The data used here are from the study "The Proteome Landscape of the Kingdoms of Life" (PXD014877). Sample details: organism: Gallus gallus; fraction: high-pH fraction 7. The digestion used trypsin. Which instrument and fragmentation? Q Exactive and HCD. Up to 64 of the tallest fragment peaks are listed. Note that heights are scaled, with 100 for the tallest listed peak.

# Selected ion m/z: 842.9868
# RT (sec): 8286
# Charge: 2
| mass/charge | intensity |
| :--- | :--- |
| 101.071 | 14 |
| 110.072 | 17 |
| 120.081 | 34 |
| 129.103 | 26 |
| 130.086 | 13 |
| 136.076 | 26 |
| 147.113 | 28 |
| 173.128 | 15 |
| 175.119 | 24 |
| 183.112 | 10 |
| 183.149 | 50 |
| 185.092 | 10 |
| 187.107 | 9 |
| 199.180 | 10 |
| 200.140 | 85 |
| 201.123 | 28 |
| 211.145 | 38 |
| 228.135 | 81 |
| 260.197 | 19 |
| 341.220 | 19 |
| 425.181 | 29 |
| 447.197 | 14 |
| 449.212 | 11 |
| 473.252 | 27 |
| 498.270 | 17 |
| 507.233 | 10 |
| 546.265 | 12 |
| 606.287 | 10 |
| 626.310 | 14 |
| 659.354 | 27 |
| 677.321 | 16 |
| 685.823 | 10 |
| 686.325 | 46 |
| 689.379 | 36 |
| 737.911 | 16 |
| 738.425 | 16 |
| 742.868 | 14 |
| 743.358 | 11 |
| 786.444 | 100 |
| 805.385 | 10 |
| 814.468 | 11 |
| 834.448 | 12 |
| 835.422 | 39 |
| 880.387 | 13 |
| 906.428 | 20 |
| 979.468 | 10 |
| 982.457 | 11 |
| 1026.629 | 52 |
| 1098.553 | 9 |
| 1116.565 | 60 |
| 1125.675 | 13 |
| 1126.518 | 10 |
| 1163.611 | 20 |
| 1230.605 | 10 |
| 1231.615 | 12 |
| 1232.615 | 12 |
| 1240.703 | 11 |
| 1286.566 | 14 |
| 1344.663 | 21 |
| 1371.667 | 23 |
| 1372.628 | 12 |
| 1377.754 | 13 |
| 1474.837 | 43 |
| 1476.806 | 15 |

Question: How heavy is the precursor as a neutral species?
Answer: In daltons, 1683.959, from (m/z − 1.00728) × 2.

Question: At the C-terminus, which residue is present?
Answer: Lysine [K].

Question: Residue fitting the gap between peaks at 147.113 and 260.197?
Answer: Taking the difference yields 113.084, in agreement with leucine or isoleucine (L/I), residue mass 113.084.

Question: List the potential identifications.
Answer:
1. LPPHDVPGVVSVVELK [99%]

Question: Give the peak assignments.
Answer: 110.07 -> Imm-H, 129.10 -> y1-H2O, 130.09 -> y1-NH3, 147.11 -> y1, 183.15 -> a2, 211.15 -> b2, 260.20 -> y2, 447.20 -> int. PPHD, 449.21 -> int. PHDV, 546.27 -> int. PPHDV, 659.35 -> b6, 689.38 -> y13(2+), 737.91 -> y14(2+), 786.44 -> y15(2+), 1026.63 -> y10, 1125.68 -> y11, 1240.70 -> y12, 1377.75 -> y13, 1474.84 -> y14

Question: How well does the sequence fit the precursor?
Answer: Expected m/z 842.9853; deviation +1.8 ppm.

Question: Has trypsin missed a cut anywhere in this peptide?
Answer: None were missed.

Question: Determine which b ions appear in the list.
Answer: b2 and b6.